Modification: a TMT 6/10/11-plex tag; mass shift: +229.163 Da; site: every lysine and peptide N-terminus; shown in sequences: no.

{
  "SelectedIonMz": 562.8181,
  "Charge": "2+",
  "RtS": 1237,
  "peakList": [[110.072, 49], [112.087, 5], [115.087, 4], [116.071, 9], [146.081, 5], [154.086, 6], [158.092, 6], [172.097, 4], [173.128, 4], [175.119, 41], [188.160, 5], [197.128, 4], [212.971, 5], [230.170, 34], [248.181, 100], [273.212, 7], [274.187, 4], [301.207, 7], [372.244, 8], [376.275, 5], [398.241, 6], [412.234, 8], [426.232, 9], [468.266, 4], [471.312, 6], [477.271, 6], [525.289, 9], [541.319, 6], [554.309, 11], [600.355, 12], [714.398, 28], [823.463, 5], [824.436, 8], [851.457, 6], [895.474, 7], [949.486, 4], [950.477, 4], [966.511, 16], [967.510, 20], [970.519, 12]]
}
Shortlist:
  AAVENHVR	firm
Chemical formula: C45[13C]4H82N15[15N]O14
Explained intensity: 51%
Backbone bonds with an ion: 7 of 7
Protein: Ribose-5-phosphate isomerase (RPIA, A0A9L0SFL2)
Location: 88-95
Observed mass: 1123.622 Da
Peak labels:
| m/z | ion |
|---|---|
| 110.072 | imm H |
| 175.119 | y1 |
| 230.170 | cleaved tag |
| 714.398 | b5 |
| 600.355 | b4 |
| 554.309 | precursor-NH3++ |
| 426.232 | b6++ |
| 525.289 | y4 |
| 824.436 | y7 |
| 372.244 | b2 |
| 301.207 | b1 |
| 273.212 | a1 |
| 158.092 | y1-NH3 |
| 471.312 | b3 |
| 851.457 | b6 |
| 823.463 | a6 |
| 112.087 | imm R-NH3 |
| 274.187 | y2 |

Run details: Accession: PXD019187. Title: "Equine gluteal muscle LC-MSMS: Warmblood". The sample was prepared from Equus caballus. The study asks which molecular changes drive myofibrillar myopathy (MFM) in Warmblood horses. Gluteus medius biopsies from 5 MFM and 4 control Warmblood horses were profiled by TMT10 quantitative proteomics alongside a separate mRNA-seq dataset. Recorded for this sample: strain: Warmblood; material: gluteus medius muscle; mixed groups: myofibrillar myopathy and control horses in one TMT10 set; extract: RIPA buffer protein extract, tryptic peptides. Proteins were subjected to digestion with trypsin. Measured on Q Exactive HF.